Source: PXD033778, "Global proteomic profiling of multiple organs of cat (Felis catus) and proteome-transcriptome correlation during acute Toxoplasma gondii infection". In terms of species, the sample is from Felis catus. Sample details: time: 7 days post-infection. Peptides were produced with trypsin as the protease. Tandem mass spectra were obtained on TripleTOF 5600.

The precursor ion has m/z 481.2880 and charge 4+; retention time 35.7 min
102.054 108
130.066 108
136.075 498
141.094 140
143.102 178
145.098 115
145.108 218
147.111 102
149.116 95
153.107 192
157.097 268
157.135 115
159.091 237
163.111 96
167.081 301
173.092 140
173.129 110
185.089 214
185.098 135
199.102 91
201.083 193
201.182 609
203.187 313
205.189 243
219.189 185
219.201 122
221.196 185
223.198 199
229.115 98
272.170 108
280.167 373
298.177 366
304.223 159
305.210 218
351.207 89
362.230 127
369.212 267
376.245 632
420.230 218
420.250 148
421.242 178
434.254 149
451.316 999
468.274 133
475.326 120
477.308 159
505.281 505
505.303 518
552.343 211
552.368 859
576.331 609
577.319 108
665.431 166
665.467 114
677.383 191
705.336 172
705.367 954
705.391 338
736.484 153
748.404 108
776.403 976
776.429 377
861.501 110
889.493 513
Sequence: [+304.2054]-AEAEALPSLAITK[+304.2054], 99%
Modified residues: an iTRAQ 8-plex tag on the N-terminus and an iTRAQ 8-plex tag on K13
Formula: C72[13C]14H148N20[15N]2O26
Monoisotopic mass: 1921.1346 Da
Intensity explained: 42%
Organism: Felis catus
Residues whose order the peaks leave open: E2-A3, P7-L9, A10-I11
Explained peaks: {"451.316": "y1", "552.368": "y2", "736.484": "y4", "376.245": "b1", "576.331": "b3", "705.367": "b4", "776.403": "b5", "889.493": "b6", "861.501": "a6", "280.167": "int(LPS-H2O)", "298.177": "int(LPS)", "369.212": "int(ALPS)", "102.054": "imm. E", "305.210": "tag ion"}